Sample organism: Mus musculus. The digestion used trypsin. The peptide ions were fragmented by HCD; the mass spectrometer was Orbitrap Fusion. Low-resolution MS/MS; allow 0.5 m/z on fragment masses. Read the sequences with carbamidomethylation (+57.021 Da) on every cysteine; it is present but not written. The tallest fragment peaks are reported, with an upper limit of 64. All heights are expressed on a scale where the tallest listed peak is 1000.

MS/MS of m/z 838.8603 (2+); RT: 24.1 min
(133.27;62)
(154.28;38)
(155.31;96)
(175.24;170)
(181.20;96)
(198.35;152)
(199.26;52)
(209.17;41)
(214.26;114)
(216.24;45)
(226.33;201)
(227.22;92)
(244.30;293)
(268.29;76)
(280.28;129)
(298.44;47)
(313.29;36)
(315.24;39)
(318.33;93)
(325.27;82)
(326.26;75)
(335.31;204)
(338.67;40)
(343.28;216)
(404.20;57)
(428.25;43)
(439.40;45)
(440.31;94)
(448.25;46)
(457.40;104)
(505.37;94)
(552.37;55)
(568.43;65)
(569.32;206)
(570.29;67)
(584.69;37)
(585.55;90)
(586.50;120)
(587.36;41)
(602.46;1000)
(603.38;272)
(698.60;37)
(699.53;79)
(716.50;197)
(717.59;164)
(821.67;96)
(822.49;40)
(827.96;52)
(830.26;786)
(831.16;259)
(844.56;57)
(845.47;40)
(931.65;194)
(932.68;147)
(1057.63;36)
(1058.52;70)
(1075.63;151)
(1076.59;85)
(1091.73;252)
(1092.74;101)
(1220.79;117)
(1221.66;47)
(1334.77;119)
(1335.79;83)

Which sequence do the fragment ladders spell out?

A precursor at m/z 838.8603 with charge 2+ means a neutral mass of 1675.706 Da.

Here is the y series, read from the C-terminus and starting from water plus a proton (19.018):
y1 175.24: +156.22 = R
y2 335.31: +160.07 = C(+57.02)
y4 505.37: +170.06 = tentatively A + V, or G + L/I, order unknown
y5 602.46: +97.09 = P
y6 716.50: +114.04 = N
y7 844.56: +128.06 = K/Q
y8 931.65: +87.09 = S
y9 1091.73: +160.08 = C(+57.02)
y10 1220.79: +129.06 = E
y11 1334.77: +113.98 = N
How far from the last y ion to MH+? 341.94 = tentatively R + W, order unknown

b series, N-terminal residue first, counted from a proton (1.007):
b2 244.30: +243.29 = tentatively D + K/Q, or E + N, or G + W, or R + S, order unknown
b3 343.28: +98.98 = V
b4 457.40: +114.12 = N
b5 586.50: +129.10 = E
b? 1075.63: +489.13 = a gap, left open

That gives [243.29 Da]VNECS(K/Q)NP[170.06 Da]CR; these steps do not settle the rest.

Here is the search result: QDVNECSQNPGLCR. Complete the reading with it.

243.29 = QD (calculated 243.086)
170.06 = GL (calculated 170.106)
Whole peptide: calculated 1675.704 Da, measured 1675.706.

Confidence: secure
Fragment ions: y1 = 175.24 | a2 = 216.24 | b2-H2O = 226.33 | b2 = 244.30 | a3 = 315.24 | y2-NH3 = 318.33 | b3-H2O = 325.27 | y2 = 335.31 | b3 = 343.28 | b4-H2O = 439.40 | b4-NH3 = 440.31 | b4 = 457.40 | y4 = 505.37 | b5-H2O = 568.43 | b5-NH3 = 569.32 | b5-NH3 13C = 570.29 | y5-NH3 = 585.55 | b5 = 586.50 | b5 13C = 587.36 | y5 = 602.46 | y5 13C = 603.38 | y6-H2O = 698.60 | y6-NH3 = 699.53 | y6 = 716.50 | precursor-H2O++ = 830.26 | y7 = 844.56 | y7 13C = 845.47 | y8 = 931.65 | y8 13C = 932.68 | b9-H2O = 1057.63 | b9-NH3 = 1058.52 | b9 = 1075.63 | b9 13C = 1076.59 | y9 = 1091.73 | y9 13C = 1092.74 | y10 = 1220.79 | y10 13C = 1221.66 | y11 = 1334.77 | y11 13C = 1335.79